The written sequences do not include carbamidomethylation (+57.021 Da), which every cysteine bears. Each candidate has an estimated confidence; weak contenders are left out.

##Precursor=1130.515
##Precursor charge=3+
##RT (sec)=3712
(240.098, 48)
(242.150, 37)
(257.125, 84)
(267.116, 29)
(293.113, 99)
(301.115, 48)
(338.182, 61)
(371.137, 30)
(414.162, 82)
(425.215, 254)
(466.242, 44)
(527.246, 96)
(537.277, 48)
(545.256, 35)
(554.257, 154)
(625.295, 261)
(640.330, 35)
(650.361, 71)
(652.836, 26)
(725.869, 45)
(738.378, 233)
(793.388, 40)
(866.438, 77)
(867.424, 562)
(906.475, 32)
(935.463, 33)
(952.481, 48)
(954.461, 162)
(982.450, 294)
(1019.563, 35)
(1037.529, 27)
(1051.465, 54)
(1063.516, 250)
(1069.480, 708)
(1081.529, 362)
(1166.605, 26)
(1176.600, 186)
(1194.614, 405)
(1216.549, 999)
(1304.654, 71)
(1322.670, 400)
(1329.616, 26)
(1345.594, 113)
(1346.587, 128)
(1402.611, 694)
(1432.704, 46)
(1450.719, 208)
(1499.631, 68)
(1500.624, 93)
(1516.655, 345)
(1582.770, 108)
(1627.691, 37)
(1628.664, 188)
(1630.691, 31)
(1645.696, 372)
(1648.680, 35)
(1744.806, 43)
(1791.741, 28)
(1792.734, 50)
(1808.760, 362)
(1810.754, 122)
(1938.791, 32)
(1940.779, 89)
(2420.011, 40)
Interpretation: ESSQILAHSQIQQMYENGEFSDELAESYR (confidence 99%)
Formula: C144H217N39O54S | Calculated monoisotopic mass: 3388.5154 Da | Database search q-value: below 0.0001 | Protein match: Uncharacterized protein (FUT82_10905, A0A0B7GVF9)
Interpreted peaks: 242.15 (int. QI), 257.13 (int. QQ), 293.11 (int. YE), 301.12 (int. ENG), 338.18 (y2), 414.16 (b4-H2O), 425.22 (y3), 466.24 (int. HSQI), 527.25 (b5-H2O), 545.26 (b5), 554.26 (y4), 625.30 (y5), 640.33 (b6-H2O), 652.84 (b12-H2O(2+)), 725.87 (b13(2+)), 738.38 (y6), 866.44 (b8), 867.42 (y7), 935.46 (b9-H2O), 982.45 (y8), 1051.47 (y9-H2O), 1063.52 (b10-H2O), 1069.48 (y9), 1081.53 (b10), 1176.60 (b11-H2O), 1194.61 (b11), 1216.55 (y10), 1304.65 (b12-H2O), 1322.67 (b12), 1345.59 (y11), 1346.59 (y11 M+1), 1402.61 (y12), 1450.72 (b13), 1499.63 (y13-NH3), 1500.62 (y13-NH3 M+1), 1516.66 (y13), 1627.69 (y14-H2O), 1628.66 (y14-NH3), 1645.70 (y14), 1791.74 (y15-NH3), 1792.73 (y15-NH3 M+1), 1808.76 (y15)

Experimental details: The sample: organism: Treponema phagedenis; material: cell pellet. The enzyme used for digestion was trypsin. The mass spectrometer used for acquisition was Q Exactive.